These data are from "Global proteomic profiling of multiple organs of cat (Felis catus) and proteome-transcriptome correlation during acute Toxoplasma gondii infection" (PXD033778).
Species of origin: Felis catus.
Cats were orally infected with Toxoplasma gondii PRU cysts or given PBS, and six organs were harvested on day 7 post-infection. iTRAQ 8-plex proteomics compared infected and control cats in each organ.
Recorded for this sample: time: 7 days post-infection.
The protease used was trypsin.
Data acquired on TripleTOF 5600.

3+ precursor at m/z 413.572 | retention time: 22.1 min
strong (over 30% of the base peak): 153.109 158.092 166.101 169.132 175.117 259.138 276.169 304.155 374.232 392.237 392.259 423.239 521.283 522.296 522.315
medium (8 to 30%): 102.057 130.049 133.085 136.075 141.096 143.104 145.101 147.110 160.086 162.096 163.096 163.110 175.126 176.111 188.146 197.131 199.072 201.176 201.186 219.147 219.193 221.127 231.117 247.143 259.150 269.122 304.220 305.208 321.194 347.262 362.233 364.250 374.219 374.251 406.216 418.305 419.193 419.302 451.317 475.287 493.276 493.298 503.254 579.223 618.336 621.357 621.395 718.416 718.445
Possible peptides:
* (itraq8)-SEPVVFTR [very strong]
Theoretical neutral mass: 1237.6973 Da; Intensity explained: 34%; Protein match: Family with sequence similarity 114 member A2 (FAM114A2, A0ABI7X1I5); Residues: 111-118; Organism: Felis catus; Order not shown by the fragments: none
What each peak is: y4 at 522.296 | y1 at 175.117 | b2 at 521.283 | y3 at 423.239 | y1-NH3 at 158.092 | y2-NH3 at 259.138 | b1 at 392.237 | y2 at 276.169 | y6 at 718.416 | y3-NH3 at 406.216 | y5 at 621.357 | a1 at 364.250 | b3 at 618.336 | cleaved tag at 305.208 | a2 at 493.298